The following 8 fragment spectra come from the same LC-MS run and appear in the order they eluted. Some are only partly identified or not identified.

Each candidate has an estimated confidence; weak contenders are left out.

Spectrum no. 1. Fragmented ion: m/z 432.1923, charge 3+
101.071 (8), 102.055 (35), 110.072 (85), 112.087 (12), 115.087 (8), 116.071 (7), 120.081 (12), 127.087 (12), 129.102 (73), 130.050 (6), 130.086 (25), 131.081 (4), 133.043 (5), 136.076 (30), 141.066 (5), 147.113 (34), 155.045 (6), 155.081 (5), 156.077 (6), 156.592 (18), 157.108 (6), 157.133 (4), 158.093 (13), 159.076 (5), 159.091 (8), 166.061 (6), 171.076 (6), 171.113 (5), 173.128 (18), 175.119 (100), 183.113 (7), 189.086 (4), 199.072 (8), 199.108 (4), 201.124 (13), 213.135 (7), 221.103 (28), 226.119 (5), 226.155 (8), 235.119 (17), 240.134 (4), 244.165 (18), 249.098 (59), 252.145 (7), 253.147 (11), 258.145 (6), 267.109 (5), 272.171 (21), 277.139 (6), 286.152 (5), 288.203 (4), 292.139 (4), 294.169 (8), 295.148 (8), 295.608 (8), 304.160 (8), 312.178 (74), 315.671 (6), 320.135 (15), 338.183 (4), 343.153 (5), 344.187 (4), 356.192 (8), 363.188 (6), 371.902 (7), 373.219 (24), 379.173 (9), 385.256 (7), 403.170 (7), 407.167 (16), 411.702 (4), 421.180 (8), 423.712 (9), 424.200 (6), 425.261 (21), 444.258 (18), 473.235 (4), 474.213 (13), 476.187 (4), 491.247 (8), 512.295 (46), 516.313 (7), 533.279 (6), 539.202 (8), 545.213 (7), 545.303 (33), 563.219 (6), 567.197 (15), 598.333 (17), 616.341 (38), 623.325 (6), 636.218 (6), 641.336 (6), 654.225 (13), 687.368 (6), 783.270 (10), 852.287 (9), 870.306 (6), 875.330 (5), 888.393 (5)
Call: [+27.9949]-SGPHC[+57.0215]SESIHR
Estimated probability: 0.90
Other contenders: none close
Calculated mass: 1293.5520 Da
Precursor mass error: +2.3 ppm
Explained intensity: 40%
Backbone bonds with an ion: 7 of 10
Residues whose order the peaks leave open: S1-H4
Assigned peaks: imm E 102.06; imm H 110.07; imm R-NH3 112.09; imm C(cam) 133.04; b2-H2O 155.05; y2(2+) 156.59; y1-H2O 157.11; y1-NH3 158.09; y1 175.12; y3(2+) 213.14; GPH internal 292.14; y2-H2O 294.17; y2-NH3 295.15; y2 312.18; SIH internal 338.18; a4 379.17; b4 407.17; y3 425.26; y4 512.30; a5 539.20; b5 567.20; y5-H2O 623.33; b6-H2O 636.22; y5 641.34; b6 654.23; b7 783.27; b8-H2O 852.29; b8 870.31; y7 888.39

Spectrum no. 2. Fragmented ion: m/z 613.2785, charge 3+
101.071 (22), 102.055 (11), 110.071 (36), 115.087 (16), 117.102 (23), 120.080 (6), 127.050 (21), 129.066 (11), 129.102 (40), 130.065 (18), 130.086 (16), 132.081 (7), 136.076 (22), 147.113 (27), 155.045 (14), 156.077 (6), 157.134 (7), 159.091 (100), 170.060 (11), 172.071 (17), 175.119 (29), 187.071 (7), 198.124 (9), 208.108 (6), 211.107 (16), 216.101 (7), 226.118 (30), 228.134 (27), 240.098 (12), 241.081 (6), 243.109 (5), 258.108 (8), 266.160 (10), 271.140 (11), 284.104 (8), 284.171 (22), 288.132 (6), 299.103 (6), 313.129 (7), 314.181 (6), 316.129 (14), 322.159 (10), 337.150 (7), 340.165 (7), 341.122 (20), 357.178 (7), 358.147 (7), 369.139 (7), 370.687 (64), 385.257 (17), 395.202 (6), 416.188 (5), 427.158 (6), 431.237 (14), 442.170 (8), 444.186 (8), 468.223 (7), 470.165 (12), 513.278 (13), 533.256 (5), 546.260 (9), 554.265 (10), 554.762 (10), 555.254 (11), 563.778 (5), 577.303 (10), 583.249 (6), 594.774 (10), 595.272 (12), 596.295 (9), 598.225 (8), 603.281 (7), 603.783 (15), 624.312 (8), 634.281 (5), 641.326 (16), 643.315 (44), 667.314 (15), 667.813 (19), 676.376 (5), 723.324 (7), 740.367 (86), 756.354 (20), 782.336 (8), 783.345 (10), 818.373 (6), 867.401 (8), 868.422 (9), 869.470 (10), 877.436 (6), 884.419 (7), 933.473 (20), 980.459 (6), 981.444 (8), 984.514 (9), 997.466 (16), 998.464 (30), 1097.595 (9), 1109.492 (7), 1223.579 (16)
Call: GNWEQPQNQN[+0.9840]QTQHK
Estimated probability: 0.98
Other contenders: none close
Calculated mass: 1836.8139 Da
Precursor mass error: -0.1 ppm
Explained intensity: 41%
Backbone bonds with an ion: 9 of 14
Residues whose order the peaks leave open: G1-N2, E4-Q5, P6-Q7, N10-Q11, T12-Q13
Assigned peaks: imm Q 101.07; imm E 102.06; imm H 110.07; y1-H2O 129.10; y1-NH3 130.09; y1 147.11; b2-NH3 155.05; imm W 159.09; b2 172.07; y2-H2O 266.16; y2 284.17; b3-NH3 341.12; b3 358.15; y3-NH3 395.20; WEQ internal 444.19; QPQN internal 468.22; b4-NH3 470.17; y4 513.28; y9-H2O(2+) 554.76; y9-NH3(2+) 555.25; PQNQN[+0.9840] internal 583.25; b5-NH3 598.23; y10-H2O(2+) 603.28; y10-NH3(2+) 603.78; y5-NH3 624.31; y11-H2O(2+) 667.31; y11-NH3(2+) 667.81; y6 756.35; y7-NH3 867.40; y7 884.42; y8-H2O 980.46; y8-NH3 981.44; y8 998.46; y9-NH3 1109.49; y10 1223.58

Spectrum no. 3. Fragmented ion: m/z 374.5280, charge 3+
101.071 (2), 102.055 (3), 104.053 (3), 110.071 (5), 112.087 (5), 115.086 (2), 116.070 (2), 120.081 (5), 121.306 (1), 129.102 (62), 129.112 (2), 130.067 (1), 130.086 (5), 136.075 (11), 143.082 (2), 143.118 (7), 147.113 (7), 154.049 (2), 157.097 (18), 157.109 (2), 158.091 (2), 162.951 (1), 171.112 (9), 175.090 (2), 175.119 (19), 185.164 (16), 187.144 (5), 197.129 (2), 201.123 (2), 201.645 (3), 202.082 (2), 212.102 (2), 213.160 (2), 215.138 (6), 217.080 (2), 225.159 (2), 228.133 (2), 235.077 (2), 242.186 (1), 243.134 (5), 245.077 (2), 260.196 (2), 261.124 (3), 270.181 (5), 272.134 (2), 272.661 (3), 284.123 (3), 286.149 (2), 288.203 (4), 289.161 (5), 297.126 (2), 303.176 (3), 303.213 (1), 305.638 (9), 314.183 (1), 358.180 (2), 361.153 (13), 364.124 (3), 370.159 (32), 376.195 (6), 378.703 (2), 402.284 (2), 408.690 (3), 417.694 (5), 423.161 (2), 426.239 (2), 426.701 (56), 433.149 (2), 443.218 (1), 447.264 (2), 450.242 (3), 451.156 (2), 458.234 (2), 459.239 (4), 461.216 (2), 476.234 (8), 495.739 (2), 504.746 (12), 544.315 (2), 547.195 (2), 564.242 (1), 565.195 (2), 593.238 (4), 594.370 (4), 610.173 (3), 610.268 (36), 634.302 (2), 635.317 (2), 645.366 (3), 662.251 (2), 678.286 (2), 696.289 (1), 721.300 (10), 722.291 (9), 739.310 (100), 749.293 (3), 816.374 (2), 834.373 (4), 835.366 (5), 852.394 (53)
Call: LGVIED[-18.0106]HSNR
Estimated probability: 0.85
Other contenders: none close
Calculated mass: 1120.5625 Da
Precursor mass error: -0.3 ppm
Explained intensity: 78%
Backbone bonds with an ion: 8 of 9
Residues whose order the peaks leave open: D6-H7
Assigned peaks: imm E 102.06; imm H 110.07; imm R-NH3 112.09; GV-CO internal 129.10; imm R 129.11; a2 143.12; GV internal 157.10; y1-H2O 157.11; y1-NH3 158.09; b2 171.11; y1 175.12; VI-CO internal 185.16; SN internal 202.08; VI internal 213.16; IE-CO internal 215.14; a3 242.19; IE internal 243.13; b3 270.18; y2-NH3 272.13; y2 289.16; y5-NH3(2+) 297.13; y5(2+) 305.64; y3-H2O 358.18; y6-H2O(2+) 361.15; ED[-18.0106]H internal 364.12; y6(2+) 370.16; y3 376.20; y7-H2O(2+) 417.69; y7(2+) 426.70; ED[-18.0106]HS internal 451.16; y8(2+) 476.23; y9-H2O(2+) 495.74; y9(2+) 504.75; y5-NH3 593.24; y5 610.27; y6-H2O 721.30; y6-NH3 722.29; y6 739.31; y7-NH3 835.37; y7 852.39

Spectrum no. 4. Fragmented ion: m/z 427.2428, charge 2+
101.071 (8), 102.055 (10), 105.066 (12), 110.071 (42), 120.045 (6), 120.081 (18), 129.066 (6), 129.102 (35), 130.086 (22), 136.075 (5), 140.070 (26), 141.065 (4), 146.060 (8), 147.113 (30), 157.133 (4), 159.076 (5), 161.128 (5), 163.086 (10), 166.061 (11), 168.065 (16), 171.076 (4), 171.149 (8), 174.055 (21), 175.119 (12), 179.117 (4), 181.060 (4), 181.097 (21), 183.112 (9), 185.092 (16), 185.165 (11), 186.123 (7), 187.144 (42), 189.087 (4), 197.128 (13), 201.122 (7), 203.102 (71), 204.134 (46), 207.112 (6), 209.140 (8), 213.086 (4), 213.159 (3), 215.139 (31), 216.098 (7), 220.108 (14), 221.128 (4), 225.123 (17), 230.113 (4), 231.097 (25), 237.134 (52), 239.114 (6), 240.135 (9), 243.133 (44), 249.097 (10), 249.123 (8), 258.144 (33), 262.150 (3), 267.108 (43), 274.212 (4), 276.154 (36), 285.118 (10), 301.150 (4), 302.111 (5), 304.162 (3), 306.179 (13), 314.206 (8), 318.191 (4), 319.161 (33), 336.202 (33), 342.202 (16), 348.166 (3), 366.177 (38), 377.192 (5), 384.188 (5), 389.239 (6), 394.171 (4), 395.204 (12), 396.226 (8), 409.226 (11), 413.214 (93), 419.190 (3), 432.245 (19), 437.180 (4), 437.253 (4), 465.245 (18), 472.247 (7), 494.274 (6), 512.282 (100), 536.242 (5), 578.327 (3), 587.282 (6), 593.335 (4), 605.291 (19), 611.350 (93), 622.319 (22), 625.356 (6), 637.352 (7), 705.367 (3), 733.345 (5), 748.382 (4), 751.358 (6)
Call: [+27.9949]-TLVVHEK
Estimated probability: 0.85
Other contenders: none close
Calculated mass: 852.4705 Da
Precursor mass error: +0.6 ppm
Explained intensity: 46%
Backbone bonds with an ion: 5 of 6
Residues whose order the peaks leave open: T1-L2
Assigned peaks: a1 102.06; imm H 110.07; y1-H2O 129.10; y1-NH3 130.09; y1 147.11; a2 215.14; b2-H2O 225.12; b2 243.13; y2-H2O 258.14; y2 276.15; y5(2+) 306.18; a3 314.21; VVH internal 336.20; b3 342.20; VHE-H2O internal 348.17; VHE internal 366.18; y3-H2O 395.20; y3 413.21; VVHE internal 465.25; y4-H2O 494.27; y4 512.28; b5 578.33; y5-H2O 593.34; y5 611.35

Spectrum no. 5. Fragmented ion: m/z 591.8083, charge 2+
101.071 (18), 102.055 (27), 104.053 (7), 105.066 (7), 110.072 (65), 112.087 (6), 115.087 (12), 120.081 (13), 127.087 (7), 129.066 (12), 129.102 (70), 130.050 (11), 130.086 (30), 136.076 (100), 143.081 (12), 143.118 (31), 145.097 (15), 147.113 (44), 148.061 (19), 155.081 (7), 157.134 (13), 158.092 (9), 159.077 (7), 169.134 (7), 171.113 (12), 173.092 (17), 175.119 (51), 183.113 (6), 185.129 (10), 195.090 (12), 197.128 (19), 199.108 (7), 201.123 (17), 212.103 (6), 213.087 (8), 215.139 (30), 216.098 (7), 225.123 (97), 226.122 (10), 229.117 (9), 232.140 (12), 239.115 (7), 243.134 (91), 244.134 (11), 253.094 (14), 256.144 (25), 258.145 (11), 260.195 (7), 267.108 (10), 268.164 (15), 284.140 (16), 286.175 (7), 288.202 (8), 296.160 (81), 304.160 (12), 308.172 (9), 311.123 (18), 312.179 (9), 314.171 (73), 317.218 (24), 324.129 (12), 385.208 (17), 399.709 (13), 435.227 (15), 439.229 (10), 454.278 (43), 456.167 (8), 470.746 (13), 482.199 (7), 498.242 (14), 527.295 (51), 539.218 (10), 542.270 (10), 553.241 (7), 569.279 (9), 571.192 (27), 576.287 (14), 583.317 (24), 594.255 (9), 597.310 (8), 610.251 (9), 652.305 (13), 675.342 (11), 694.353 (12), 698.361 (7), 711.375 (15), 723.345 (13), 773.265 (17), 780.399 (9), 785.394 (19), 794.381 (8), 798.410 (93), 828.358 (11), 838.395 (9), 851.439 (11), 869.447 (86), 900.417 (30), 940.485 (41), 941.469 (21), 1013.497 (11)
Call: [+27.9949]-ITAASQEHGLK
Estimated probability: 0.90
Other contenders: none close
Calculated mass: 1181.6041 Da
Precursor mass error: -1.7 ppm
Explained intensity: 59%
Backbone bonds with an ion: 9 of 10
Residues whose order the peaks leave open: I1-T2
Assigned peaks: imm Q 101.07; imm E 102.06; imm H 110.07; AA-CO internal 115.09; y1-H2O 129.10; y1-NH3 130.09; AA internal 143.08; GL-CO internal 143.12; TA-CO internal 145.10; y1 147.11; TA-H2O internal 155.08; AS internal 159.08; GL internal 171.11; TA internal 173.09; HG internal 195.09; a2 215.14; SQ internal 216.10; b2-H2O 225.12; EH-CO internal 239.12; b2 243.13; y2 260.20; EH internal 267.11; a3 286.18; b3-H2O 296.16; HGL internal 308.17; b3 314.17; y3 317.22; EHG internal 324.13; b4 385.21; y7(2+) 399.71; y8(2+) 435.23; y4 454.28; y9(2+) 470.75; SQEH internal 482.20; y5 583.32; y6-NH3 694.35; y6 711.38; y7-H2O 780.40; y7 798.41; y8-H2O 851.44; y8 869.45; y9 940.49

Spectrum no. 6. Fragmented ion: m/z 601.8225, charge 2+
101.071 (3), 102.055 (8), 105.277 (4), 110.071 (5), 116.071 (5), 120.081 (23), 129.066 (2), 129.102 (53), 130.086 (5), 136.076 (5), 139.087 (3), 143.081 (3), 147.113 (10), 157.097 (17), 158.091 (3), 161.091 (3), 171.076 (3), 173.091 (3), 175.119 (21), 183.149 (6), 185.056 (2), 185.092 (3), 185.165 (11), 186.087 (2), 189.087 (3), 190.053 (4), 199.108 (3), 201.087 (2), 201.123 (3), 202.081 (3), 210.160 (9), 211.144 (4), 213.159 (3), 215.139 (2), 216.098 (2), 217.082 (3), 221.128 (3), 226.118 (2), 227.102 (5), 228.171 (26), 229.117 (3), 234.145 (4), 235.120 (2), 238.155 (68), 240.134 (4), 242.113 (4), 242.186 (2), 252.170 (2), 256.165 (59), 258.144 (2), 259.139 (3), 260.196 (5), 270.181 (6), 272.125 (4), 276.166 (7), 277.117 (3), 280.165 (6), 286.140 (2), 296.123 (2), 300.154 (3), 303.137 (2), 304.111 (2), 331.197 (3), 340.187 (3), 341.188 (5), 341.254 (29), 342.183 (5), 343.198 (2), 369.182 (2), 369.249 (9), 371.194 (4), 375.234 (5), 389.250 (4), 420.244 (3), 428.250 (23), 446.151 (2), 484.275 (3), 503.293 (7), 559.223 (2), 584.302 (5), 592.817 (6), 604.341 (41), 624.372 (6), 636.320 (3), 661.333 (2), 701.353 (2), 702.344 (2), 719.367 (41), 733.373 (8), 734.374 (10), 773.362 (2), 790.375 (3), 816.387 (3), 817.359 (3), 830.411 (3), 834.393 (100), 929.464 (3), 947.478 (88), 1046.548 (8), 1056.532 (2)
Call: K[+27.9949]VIDDTNITR
Estimated probability: 0.50
Other contenders: [+27.9949]-KVIDDTNITR 0.40
The site of the modification is ambiguous.
Assigned peaks, assuming the first: a1 129.10; y1-NH3 158.09; y1 175.12; VI-CO internal 185.17; DT-CO internal 189.09; ID-CO internal 201.12; VI internal 213.16; IT internal 215.14; TN internal 216.10; DT internal 217.08; a2 228.17; ID internal 229.12; b2-H2O 238.16; b2 256.17; y2-NH3 259.14; y2 276.17; b5(2+) 300.15; a3 341.25; b3 369.25; y3 389.25; DDTN internal 446.15; b4 484.28; y4 503.29; p-H2O(2+) 592.82; y5 604.34; y6-H2O 701.35; y6-NH3 702.34; y6 719.37; y7-H2O 816.39; y7 834.39; y8-H2O 929.46; y8 947.48; y9 1046.55

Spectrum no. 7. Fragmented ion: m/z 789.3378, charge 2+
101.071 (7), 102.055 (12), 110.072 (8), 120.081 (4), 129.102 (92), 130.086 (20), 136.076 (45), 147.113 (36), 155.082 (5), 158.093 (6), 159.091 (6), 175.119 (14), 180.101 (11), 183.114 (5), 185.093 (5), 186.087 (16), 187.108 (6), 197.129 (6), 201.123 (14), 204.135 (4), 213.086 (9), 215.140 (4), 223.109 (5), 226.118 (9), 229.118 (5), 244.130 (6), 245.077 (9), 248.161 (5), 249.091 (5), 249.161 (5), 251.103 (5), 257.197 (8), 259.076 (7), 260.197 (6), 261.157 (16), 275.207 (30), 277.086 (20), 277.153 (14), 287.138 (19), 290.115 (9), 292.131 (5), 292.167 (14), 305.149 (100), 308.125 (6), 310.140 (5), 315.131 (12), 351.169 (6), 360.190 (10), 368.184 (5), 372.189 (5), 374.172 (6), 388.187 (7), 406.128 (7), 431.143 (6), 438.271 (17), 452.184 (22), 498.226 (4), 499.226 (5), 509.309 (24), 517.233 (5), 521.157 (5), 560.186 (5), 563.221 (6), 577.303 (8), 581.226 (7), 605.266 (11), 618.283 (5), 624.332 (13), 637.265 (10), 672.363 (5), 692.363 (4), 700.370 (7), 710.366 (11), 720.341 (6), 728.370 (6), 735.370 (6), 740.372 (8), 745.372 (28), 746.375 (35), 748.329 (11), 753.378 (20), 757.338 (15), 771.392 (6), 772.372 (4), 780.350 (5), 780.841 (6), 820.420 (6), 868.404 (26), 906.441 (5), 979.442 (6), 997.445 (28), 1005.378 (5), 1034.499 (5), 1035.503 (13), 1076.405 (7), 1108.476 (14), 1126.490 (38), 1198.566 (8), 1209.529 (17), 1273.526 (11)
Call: [+27.9949]-YLM[+15.9949]EEDEDAYKK
Estimated probability: 0.85
Other contenders: none close
Calculated mass: 1576.6603 Da
Precursor mass error: +0.5 ppm
Explained intensity: 62%
Backbone bonds with an ion: 10 of 11
Residues whose order the peaks leave open: Y1-L2
Assigned peaks: imm E 102.06; y1-H2O 129.10; y1-NH3 130.09; imm Y 136.08; y1 147.11; ED internal 245.08; M[+15.9949]E-CO internal 249.09; y2-H2O 257.20; M[+15.9949]E-H2O internal 259.08; y2 275.21; M[+15.9949]E internal 277.09; a2 277.15; b2-H2O 287.14; YK internal 292.17; b2 305.15; y6-H2O(2+) 368.18; b3-CH4SO 388.19; M[+15.9949]EE internal 406.13; DEDA internal 431.14; y3 438.27; b3 452.18; y8(2+) 499.23; y4 509.31; M[+15.9949]EED internal 521.16; b4-H2O 563.22; b4 581.23; y10-CH4SO(2+) 605.27; y5 624.33; y10(2+) 637.27; y6-H2O 735.37; y6 753.38; p-CH4SO(2+) 757.34; y7 868.40; y8-H2O 979.44; y8 997.45; b9-CH4SO 1076.41; y9-H2O 1108.48; y9 1126.49; y10-CH4SO 1209.53; y10 1273.53

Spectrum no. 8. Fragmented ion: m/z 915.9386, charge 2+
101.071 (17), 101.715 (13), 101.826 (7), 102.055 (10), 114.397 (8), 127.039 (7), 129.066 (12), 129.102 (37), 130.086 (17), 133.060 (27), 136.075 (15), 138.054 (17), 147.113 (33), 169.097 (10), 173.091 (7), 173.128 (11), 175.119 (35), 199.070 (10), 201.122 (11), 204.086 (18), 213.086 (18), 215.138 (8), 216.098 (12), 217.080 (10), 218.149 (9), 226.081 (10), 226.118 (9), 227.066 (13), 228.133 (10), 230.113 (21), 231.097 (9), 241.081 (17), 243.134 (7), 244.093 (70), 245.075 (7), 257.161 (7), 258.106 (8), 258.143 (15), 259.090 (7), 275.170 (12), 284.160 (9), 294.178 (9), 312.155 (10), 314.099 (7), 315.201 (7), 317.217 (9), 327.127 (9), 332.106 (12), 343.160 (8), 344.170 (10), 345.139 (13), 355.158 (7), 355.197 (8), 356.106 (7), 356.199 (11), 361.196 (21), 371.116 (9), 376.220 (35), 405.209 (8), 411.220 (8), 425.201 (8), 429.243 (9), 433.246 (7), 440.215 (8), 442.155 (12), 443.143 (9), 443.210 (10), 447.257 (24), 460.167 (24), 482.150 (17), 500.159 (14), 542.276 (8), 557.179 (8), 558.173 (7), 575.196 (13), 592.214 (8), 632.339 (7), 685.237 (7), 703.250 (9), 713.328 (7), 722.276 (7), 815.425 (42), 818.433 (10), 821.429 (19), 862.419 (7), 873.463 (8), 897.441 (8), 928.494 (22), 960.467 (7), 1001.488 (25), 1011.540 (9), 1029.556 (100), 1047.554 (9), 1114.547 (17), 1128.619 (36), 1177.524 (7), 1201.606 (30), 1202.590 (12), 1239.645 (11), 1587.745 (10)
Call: DQTDDQVTID[-18.0106]SALATQK
Estimated probability: 0.65
Other contenders: DQTDDQVTIDS[-18.0106]ALATQK 0.20
The site of the modification is ambiguous.
Assigned peaks, assuming the first: imm Q 101.07; y1-H2O 129.10; y1-NH3 130.09; y1 147.11; AT internal 173.09; VT-CO internal 173.13; TD-H2O internal 199.07; VT internal 201.12; TI internal 215.14; a2 216.10; TD internal 217.08; b2-H2O 226.08; b2-NH3 227.07; QV internal 228.13; QT internal 230.11; b2 244.09; y2-H2O 257.16; y2-NH3 258.14; y2 275.17; TID[-18.0106] internal 312.16; TDD-H2O internal 314.10; b3-H2O 327.13; TDD internal 332.11; DQV internal 343.16; b3 345.14; y3 376.22; VTID[-18.0106] internal 411.22; y4-H2O 429.24; b4-H2O 442.16; b4-NH3 443.14; y4 447.26; b4 460.17; b5-H2O 557.18; b5-NH3 558.17; b5 575.20; b6-H2O 685.24; b6 703.25; y8 815.43; y9 928.49; y10-H2O 1011.54; y10 1029.56; y11 1128.62; y12-NH3 1239.65

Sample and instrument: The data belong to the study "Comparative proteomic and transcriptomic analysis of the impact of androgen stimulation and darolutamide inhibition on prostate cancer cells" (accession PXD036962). The sample under study is from Homo sapiens. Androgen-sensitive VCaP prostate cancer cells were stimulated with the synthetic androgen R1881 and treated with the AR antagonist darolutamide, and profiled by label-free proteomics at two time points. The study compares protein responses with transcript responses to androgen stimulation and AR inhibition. Sample details: strain: VCaP; material: prostate cancer cell line. The protein sample was treated with trypsin for digestion. Spectra were acquired by HCD fragmentation; the instrument was Q Exactive Plus.